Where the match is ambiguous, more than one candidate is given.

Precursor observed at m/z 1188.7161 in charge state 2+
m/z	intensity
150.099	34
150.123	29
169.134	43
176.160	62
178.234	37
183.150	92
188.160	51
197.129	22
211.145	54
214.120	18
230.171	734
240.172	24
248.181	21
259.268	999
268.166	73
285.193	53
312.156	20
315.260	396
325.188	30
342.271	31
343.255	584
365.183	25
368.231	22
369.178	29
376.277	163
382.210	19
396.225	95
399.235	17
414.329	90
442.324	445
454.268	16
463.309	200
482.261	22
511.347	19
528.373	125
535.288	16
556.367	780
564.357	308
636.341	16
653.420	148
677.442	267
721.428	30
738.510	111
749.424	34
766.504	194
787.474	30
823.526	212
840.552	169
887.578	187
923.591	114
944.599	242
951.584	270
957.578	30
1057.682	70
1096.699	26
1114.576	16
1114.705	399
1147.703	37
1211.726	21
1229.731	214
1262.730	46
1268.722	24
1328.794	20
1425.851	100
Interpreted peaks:
y1: 376.277
y2: 463.309
y3: 564.357
y4: 677.442
y6: 887.578
y7: 944.599
y8: 1057.682
y9: 1114.705
y10: 1229.731
y11: 1328.794
y12: 1425.851
b1: 343.255
b2: 442.324
b3: 556.367
b4: 653.420
b5: 766.504
b6: 823.526
b7: 951.584
b9: 1147.703
b10: 1262.730
y9-H2O: 1096.699
y10-H2O: 1211.726
a1: 315.260
a2: 414.329
a3: 528.373
a5: 738.510
a7: 923.591
internal PV-CO: 169.134
internal PL-CO: 183.150
internal PV: 197.129
internal PL: 211.145
internal VN: 214.120
internal PLG: 268.166
internal PVD: 312.156
internal NPL: 325.188
internal PVDG: 369.178
internal NPLG: 382.210
internal PLGQ: 396.225
internal PVDGL: 482.261
cleaved tag: 230.171
Sequence: [TMT6plex]-IVNPLGQPVDGLGPILTSK[TMT6plex], very high
Chemical formula: C103[13C]8H188N24[15N]2O30
Monoisotopic mass: 2375.4194 Da
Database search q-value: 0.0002
Protein match: ATP synthase subunit alpha (atpA, P37808)
Protein positions: 107-125
Measured neutral mass: 2375.418 Da

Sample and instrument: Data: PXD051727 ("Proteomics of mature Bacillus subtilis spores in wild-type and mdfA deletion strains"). The sample analysed here came from Bacillus subtilis PY79. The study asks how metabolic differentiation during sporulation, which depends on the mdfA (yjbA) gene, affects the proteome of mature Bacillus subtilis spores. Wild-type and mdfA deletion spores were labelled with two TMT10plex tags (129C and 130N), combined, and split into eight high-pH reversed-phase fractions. Recorded for this sample: strain: PY79; material: mature spores; extract: high pH reversed-phase peptide fraction; fraction: 7. The enzyme used for digestion was trypsin. For these measurements the instrument was Orbitrap Fusion.